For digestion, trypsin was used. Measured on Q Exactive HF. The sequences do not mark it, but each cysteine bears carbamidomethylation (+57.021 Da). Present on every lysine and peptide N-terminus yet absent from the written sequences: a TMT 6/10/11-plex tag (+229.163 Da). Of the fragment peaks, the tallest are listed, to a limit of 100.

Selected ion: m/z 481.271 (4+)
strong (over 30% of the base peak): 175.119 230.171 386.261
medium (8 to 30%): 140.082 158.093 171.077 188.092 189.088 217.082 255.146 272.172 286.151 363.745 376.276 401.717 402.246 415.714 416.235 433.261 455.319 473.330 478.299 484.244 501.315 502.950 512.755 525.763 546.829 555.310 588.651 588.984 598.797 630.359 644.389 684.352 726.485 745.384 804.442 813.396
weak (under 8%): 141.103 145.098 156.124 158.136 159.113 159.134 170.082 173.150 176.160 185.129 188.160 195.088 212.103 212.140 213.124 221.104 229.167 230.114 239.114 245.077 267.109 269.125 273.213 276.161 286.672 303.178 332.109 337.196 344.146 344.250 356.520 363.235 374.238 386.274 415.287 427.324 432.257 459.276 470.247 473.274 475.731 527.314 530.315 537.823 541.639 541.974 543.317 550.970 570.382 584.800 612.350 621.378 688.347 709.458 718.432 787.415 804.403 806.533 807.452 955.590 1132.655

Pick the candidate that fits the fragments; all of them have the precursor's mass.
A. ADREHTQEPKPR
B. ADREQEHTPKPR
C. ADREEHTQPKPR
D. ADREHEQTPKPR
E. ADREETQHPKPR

Candidate C.

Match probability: 99%
Explained peaks: 158.093 y1-NH3, 175.119 y1, 230.171 tag ion, 255.146 y2-NH3, 272.172 y2, 273.213 a1, 286.672 b3 2+, 363.745 y4 2+, 415.714 b5 2+, 416.235 b2, 475.731 b6-NH3 2+, 478.299 y6 2+, 484.244 b6 2+, 502.950 y10 3+, 525.763 b7-H2O 2+, 537.823 y7-H2O 2+, 546.829 y7 2+, 550.970 b10 3+, 555.310 b3-NH3, 598.797 b8 2+, 684.352 b4-NH3, 709.458 y4-NH3, 726.485 y4, 813.396 b5-NH3, 955.590 y6